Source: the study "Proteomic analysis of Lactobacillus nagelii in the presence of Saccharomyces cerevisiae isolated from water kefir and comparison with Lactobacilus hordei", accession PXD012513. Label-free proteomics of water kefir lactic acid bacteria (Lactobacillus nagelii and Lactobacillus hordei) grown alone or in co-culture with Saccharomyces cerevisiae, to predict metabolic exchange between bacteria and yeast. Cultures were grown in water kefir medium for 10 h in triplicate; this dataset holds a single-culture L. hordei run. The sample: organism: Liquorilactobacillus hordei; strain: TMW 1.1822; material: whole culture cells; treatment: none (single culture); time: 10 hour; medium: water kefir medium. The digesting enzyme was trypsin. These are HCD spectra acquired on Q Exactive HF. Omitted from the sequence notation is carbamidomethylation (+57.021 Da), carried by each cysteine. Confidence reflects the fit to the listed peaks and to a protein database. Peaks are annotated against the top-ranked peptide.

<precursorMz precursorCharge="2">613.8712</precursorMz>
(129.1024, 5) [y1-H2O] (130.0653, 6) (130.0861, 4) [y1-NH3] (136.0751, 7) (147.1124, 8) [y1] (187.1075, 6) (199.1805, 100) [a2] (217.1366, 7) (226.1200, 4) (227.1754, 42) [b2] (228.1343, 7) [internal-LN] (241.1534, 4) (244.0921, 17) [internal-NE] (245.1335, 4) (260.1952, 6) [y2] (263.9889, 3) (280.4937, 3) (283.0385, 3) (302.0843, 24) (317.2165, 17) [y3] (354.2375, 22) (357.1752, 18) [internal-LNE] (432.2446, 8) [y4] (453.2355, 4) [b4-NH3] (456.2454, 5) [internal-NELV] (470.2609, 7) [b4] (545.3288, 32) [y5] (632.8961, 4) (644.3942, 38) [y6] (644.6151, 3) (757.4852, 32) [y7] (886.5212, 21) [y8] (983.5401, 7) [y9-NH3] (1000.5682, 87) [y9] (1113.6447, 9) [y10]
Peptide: LLNELVLDGIK
Assignment confidence: very strong, 99%
Mods: none; Calculated mass: 1225.7282 Da; Precursor mass error: -0.3 ppm; Bond coverage: 10 of 10; Source protein: Biotin carboxylase (BSQ49_03630, A0A3Q8CYB0); Taxon: Liquorilactobacillus hordei; Order not shown by the fragments: none